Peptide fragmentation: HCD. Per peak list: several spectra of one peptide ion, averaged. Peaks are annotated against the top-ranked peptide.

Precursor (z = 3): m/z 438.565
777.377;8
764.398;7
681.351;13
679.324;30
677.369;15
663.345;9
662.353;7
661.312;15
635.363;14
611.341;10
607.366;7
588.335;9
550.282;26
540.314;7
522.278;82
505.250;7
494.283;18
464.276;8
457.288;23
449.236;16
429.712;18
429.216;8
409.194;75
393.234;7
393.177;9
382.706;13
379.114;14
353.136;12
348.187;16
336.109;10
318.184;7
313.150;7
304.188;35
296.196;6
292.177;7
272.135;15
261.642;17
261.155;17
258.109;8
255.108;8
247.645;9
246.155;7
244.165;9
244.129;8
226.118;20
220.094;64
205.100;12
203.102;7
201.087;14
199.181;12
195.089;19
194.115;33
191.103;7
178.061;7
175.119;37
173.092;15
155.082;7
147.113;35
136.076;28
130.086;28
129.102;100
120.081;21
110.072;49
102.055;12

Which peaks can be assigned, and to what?
147.113: y1 +K | 261.155: y2 +N | 348.187: y3 +S | 449.236: y4 +T | 550.282: y5 +T | 679.324: y6 +E | 272.135: b2 +DR | 409.194: b3 +H | 205.100: b3(2+) | 522.278: b4 +L | 261.642: b4(2+) | 635.363: b5 +I | 318.184: b5(2+) | 764.398: b6 +E | 382.706: b6(2+) | 129.102: y1-H2O | 130.086: y1-NH3 | 244.129: y2-NH3 | 661.312: y6-H2O | 255.108: b2-NH3 | 505.250: b4-NH3 | 494.283: a4 | 607.366: a5 | 203.102: internal TT | 102.055: imm E | 110.072: imm H

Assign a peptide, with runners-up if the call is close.
DRHLIETTSNK
Match probability: 99%